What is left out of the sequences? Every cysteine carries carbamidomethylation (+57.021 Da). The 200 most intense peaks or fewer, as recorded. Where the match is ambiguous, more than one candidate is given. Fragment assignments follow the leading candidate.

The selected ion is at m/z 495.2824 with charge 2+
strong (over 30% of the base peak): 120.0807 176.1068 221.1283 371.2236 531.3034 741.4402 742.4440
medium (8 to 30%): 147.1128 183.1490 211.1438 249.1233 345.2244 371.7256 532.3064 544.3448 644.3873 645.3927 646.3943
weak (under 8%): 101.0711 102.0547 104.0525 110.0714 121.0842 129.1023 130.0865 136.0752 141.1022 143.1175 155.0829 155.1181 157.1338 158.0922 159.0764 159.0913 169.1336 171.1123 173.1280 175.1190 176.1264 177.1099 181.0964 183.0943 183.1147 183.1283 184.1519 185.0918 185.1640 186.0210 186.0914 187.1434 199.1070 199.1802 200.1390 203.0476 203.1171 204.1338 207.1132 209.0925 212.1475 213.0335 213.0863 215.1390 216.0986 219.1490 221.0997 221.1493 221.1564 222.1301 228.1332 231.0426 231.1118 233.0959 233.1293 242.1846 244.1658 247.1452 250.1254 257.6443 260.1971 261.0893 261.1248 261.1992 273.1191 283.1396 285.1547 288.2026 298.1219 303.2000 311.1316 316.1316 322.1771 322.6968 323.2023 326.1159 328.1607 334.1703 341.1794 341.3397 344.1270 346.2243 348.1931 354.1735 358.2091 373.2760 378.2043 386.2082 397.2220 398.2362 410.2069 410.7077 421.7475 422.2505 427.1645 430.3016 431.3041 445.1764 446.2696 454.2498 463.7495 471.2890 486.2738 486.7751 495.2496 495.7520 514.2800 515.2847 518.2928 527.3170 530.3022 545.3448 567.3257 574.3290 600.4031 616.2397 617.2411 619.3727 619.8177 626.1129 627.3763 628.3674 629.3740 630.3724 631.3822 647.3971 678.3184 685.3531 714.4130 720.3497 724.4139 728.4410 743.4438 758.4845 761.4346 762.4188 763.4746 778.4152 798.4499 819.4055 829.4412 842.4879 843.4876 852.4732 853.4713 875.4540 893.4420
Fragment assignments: 175.12 [y1 +R], 288.20 [y2 +I], 345.22 [y3 +G], 531.30 [y4 +W], 644.39 [y5 +L], 322.70 [y5^2], 741.44 [y6 +P], 371.22 [y6^2], 842.49 [y7 +T], 421.75 [y7^2], 249.12 [b2 +FT], 158.09 [y1-17], 514.28 [y4-17], 257.64 [y4-17^2], 724.41 [y6-17], 231.11 [b2-18], 221.13 [a2], 486.27 [prec-18^2], 143.12 [internal GI-28], 171.11 [internal GI], 181.10 [internal TP-18], 183.15 [internal PL-28], 199.11 [internal TP], 211.14 [internal PL], 397.22 [internal PLW], 567.33 [internal PLWGI], 120.08 [immonium F], 159.09 [immonium W], 121.08 [immonium F+i], 184.15 [internal PL-28+i], 212.15 [internal PL+i], 222.13 [a2+i], 250.13 [b2+i], 346.22 [y3+i], 371.73 [y6^2+i], 422.25 [y7^2+i], 486.78 [prec-18^2+i], 515.28 [y4-17+i], 532.31 [y4+i], 742.44 [y6+i], 743.44 [y6+2i], 843.49 [y7+i]
Assignment: FTPLWGIR, 0.99
Mods: none | Formula: C49H72N12O10 | Monoisotopic mass: 988.5494 Da | Precursor error: +0.8 ppm | Intensity explained: 65% | Backbone bonds with an ion: 7 of 7 | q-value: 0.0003 | Stretches of unproven order: none

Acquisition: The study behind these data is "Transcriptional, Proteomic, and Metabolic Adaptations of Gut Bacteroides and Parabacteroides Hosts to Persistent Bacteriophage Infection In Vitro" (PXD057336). enzyme=trypsin. Mass spectrometer Orbitrap Exploris 480, fragmentation HCD.